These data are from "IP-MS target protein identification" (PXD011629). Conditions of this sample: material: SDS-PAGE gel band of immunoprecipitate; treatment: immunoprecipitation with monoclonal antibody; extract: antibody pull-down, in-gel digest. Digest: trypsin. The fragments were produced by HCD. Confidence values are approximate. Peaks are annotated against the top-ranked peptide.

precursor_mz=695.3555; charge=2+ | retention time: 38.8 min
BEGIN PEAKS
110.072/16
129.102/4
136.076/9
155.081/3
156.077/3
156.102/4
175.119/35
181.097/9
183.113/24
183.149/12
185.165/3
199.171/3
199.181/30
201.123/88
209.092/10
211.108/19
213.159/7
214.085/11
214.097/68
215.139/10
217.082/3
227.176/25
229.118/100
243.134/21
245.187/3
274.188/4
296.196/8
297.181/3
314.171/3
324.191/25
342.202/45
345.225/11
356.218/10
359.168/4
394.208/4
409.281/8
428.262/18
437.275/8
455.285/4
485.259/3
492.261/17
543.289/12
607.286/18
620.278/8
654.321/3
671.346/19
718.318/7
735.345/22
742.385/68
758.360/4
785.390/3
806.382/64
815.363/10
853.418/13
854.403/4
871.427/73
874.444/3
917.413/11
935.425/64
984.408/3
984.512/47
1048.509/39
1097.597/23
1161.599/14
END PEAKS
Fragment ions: y1 (175.12); y2 (274.19); y3 (345.23); y4 (492.26); y5 (607.29); y6 (735.35); y7 (806.38); y8 (935.43); y9 (1048.51); y10 (1161.60); b2 (229.12); b3 (342.20); b4 (455.29); y4-CH4SO (428.26); y5-CH4SO (543.29); y6-CH4SO (671.35); y6-NH3 (718.32); y6-H2O++ (359.17); y7-CH4SO (742.39); y8-CH4SO (871.43); y8-H2O (917.41); y9-CH4SO (984.51); y10-CH4SO (1097.60); b2-H2O (211.11); b3-H2O (324.19); b4-H2O (437.28); a2 (201.12); int VL-CO (185.17); int LL-CO (199.18); int VL (213.16); int LE-CO (215.14); int LL (227.18); int LE (243.13); int LEA (314.17); int LLE (356.22)
Putative peptide: EVLLEAQDM(ox)AVR, confident, 99%
Modifications: oxidation on M9
Elemental formula: C58H100N16O21S
Error: -0.4 ppm
Intensity explained: 79%
Bond coverage: 10 of 11
Precursor neutral mass: 1388.696 Da
Residues whose order the peaks leave open: E1-V2